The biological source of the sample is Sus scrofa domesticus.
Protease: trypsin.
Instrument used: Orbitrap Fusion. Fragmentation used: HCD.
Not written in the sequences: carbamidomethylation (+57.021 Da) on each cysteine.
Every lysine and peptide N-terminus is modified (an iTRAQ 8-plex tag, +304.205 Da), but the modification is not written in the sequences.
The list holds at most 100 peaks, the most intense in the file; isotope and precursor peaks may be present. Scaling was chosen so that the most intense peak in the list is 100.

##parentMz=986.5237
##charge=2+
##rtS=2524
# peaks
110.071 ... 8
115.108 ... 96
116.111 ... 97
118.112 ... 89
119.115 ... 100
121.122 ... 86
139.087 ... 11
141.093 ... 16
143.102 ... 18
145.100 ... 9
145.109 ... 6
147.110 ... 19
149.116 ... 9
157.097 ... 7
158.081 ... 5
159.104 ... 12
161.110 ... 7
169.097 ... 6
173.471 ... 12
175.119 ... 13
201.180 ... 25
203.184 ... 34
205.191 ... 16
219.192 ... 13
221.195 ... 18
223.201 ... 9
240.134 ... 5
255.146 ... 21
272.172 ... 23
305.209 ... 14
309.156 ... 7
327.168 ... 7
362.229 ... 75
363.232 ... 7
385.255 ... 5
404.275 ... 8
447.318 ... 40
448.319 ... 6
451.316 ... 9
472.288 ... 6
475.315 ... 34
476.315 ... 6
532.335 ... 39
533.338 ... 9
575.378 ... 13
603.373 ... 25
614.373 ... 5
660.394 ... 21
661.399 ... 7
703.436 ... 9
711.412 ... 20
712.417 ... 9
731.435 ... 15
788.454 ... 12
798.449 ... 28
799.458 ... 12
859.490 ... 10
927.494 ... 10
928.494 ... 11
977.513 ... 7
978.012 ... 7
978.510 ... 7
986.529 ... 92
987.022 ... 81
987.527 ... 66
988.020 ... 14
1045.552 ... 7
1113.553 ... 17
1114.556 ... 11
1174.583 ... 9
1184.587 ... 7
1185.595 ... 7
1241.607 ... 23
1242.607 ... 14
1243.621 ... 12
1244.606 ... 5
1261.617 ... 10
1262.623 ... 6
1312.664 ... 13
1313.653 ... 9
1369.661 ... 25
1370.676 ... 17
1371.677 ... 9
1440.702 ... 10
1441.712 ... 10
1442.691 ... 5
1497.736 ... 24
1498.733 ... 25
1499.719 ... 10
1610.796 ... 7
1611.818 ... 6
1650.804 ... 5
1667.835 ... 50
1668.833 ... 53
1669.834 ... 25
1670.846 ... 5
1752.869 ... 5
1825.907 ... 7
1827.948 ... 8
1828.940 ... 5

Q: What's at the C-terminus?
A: Arginine, written R.

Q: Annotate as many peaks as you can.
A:
175.12 → y1 +R
272.17 → y2 +P
385.26 → y3 +L
472.29 → y4 +S
614.37 → y6 +AA
711.41 → y7 +P
798.45 → y8 +S
927.49 → y9 +E
1113.55 → y11 +GE
1184.59 → y12 +A
1241.61 → y13 +G
1312.66 → y14 +A
1369.66 → y15 +G
1440.70 → y16 +A
1497.74 → y17 +G
1610.80 → y18 +L
362.23 → b1 +G
475.32 → b2 +L
532.34 → b3 +G
603.37 → b4 +A
660.39 → b5 +G
731.44 → b6 +A
788.45 → b7 +G
859.49 → b8 +A
1045.55 → b10 +GE
1174.58 → b11 +E
1261.62 → b12 +S
255.15 → y2-NH3
447.32 → a2
575.38 → a4
703.44 → a6
977.51 → precursor-H2O^2
169.10 → int. PA
240.13 → int. PAA
327.17 → int. SPAA
115.11 → tag reporter
116.11 → tag reporter
118.11 → tag reporter
119.12 → tag reporter
121.12 → tag reporter
363.23 → b1 M+1
448.32 → a2 M+1
476.32 → b2 M+1
533.34 → b3 M+1
661.40 → b5 M+1
712.42 → y7 M+1
799.46 → y8 M+1
928.49 → y9 M+1
978.01 → precursor-H2O^2 M+1
978.51 → precursor-H2O^2 M+2
1114.56 → y11 M+1
1185.60 → y12 M+1
1242.61 → y13 M+1
1243.62 → y13 M+2
1262.62 → b12 M+1
1370.68 → y15 M+1
1371.68 → y15 M+2
1441.71 → y16 M+1
1498.73 → y17 M+1

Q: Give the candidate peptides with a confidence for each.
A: GLGAGAGAGEESPAASLPR (prob. 99%)